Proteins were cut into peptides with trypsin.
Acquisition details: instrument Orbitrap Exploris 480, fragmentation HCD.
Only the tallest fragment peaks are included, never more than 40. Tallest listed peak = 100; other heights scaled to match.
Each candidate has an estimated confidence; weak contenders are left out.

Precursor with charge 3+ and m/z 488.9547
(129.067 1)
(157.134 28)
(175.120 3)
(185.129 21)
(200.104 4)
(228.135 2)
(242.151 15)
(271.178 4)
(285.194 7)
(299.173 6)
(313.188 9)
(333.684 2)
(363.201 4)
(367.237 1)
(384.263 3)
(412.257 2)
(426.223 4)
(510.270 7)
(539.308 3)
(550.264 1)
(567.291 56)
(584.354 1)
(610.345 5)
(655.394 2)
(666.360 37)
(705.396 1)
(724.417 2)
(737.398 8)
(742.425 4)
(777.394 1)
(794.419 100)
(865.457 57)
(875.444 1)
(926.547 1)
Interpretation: RLGSLGASIAIGHGR
Assignment confidence: very likely
Close rivals: n/a
Mods: none
Error: +6.9 ppm
Matched intensity: 7%
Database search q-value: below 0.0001
Order not fixed by the main ion series: R1-G6, G12-G14
Labelled peaks: 175.120 y1; 363.201 b8-NH3^2+; 426.223 y4; 539.308 y5; 584.354 b6; 610.345 y6; 655.394 b7; 724.417 b8-H2O; 742.425 b8; 926.547 b10
Probable co-eluting peptide: IAGAVGFSTR/2 at m/z 489.77, with 185.129 b2; 242.151 b3; 313.188 b4; 412.257 b5; 510.270 y4; 567.291 y5; 666.360 y6; 737.398 y7; 794.419 y8; 865.457 y9